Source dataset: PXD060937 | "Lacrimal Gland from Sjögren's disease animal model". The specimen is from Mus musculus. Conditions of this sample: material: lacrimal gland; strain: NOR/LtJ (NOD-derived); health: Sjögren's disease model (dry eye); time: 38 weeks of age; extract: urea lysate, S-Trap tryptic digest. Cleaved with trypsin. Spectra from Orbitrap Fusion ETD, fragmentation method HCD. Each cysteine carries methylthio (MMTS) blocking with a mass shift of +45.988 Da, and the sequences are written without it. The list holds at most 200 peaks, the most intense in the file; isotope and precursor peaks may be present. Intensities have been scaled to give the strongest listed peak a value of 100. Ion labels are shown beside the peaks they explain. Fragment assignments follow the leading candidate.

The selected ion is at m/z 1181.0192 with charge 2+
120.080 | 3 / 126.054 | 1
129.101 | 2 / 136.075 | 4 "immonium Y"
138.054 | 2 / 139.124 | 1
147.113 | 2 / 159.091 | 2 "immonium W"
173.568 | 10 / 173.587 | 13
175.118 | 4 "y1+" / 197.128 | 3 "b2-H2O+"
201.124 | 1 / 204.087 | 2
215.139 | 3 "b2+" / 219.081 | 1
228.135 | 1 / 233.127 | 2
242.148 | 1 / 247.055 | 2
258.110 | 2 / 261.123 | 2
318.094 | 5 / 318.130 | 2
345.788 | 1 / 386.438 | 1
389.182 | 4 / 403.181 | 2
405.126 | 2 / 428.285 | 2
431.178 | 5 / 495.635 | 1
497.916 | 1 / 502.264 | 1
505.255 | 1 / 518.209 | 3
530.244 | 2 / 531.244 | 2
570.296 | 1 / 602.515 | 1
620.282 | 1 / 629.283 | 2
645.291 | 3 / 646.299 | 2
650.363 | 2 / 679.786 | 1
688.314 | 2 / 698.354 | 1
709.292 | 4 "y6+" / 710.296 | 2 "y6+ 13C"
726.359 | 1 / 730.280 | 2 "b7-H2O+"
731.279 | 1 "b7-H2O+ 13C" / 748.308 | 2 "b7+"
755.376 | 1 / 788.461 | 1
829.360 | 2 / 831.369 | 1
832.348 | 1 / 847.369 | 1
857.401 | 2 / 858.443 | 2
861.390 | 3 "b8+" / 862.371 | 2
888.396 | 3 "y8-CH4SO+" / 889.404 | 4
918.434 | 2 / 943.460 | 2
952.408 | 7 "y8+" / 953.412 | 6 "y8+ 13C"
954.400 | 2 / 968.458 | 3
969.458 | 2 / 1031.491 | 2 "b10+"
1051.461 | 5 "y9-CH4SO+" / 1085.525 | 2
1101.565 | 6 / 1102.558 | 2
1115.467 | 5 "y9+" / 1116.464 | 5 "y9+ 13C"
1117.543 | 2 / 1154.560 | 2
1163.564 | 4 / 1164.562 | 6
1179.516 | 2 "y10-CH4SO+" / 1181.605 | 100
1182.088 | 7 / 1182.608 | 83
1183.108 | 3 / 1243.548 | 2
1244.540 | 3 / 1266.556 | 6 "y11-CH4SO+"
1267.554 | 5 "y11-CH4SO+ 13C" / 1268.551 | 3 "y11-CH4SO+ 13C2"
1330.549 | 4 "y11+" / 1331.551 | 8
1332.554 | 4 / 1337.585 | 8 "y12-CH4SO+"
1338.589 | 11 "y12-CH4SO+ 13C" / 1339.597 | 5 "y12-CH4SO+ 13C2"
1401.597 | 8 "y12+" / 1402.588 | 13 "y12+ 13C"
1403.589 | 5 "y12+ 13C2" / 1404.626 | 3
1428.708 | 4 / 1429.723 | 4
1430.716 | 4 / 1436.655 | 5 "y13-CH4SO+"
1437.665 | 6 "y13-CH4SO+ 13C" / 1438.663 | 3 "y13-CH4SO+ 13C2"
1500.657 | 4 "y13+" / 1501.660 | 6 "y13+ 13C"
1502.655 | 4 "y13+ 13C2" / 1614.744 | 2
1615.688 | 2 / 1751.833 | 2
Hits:
1) LTESPCALVASQYGWSGNM[+15.9949]ER (0.90)
Modified residues: oxidation on M19 | Backbone bonds with an ion: 9 of 20 | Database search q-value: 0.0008 | Protein match: Endoplasmin (Hsp90b1, P08113) | Position in protein: 640-660 | Organism: Mus musculus | Precursor neutral mass: 2360.024 Da | Order taken from the database: L1-T2, E3-A7, S11-Q12, G14-W15, S16-E20